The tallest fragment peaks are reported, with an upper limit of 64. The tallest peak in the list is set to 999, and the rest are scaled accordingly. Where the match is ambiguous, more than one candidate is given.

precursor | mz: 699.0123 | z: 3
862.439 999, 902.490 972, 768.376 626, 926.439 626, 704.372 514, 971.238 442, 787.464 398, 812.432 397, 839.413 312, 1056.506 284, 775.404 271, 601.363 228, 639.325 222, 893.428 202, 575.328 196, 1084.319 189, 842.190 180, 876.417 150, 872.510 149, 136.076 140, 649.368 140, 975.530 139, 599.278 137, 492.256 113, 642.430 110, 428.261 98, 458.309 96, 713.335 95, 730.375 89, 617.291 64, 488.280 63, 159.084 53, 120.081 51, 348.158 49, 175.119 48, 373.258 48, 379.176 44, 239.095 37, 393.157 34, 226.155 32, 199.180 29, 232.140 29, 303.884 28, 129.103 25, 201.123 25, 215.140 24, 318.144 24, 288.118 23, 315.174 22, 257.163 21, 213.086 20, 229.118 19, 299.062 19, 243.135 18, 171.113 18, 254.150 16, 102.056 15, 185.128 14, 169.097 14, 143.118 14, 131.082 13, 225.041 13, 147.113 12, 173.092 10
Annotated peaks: 102.056 (a1), 120.081 (imm F), 136.076 (imm Y), 175.119 (y1), 232.140 (y2), 288.118 (internal SAE), 379.176 (y3), 428.261 (y4-CH4SO), 492.256 (y4), 575.328 (y5-CH4SO), 599.278 (b5-H2O), 617.291 (b5), 639.325 (y5), 649.368 (internal PKFIY), 704.372 (y6-CH4SO), 730.375 (b6), 768.376 (y6), 775.404 (y7-CH4SO), 812.432 (internal PKFIYY), 839.413 (y7), 862.439 (y8-CH4SO), 876.417 (b7-NH3), 893.428 (b7), 926.439 (y8), 975.530 (y9-CH4SO), 1056.506 (b8)
Putative IDs:
1. EDPKFIYYLSAEFLM[Oxidation]GR (prob. 99%)
Mods: oxidation on M15
Elemental formula: C98H143N21O28S
Share of listed intensity explained: 62%
Bond coverage: 12 of 16
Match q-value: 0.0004
Measured neutral mass: 2094.015 Da
Stretches of unproven order: E1-F5

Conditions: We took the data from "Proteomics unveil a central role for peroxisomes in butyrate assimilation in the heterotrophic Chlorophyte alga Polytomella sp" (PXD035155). Sample from Polytomella sp. SAG 198.80. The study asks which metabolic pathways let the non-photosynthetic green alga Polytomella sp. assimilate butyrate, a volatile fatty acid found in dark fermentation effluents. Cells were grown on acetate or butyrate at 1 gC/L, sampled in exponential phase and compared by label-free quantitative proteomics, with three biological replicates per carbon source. Conditions of this sample: strain: SAG 198.80; material: cells; medium: HAP medium with acetate (1 gC/L); time: exponential growth phase. Proteolysis was carried out with trypsin. MS/MS acquired on Q Exactive HF.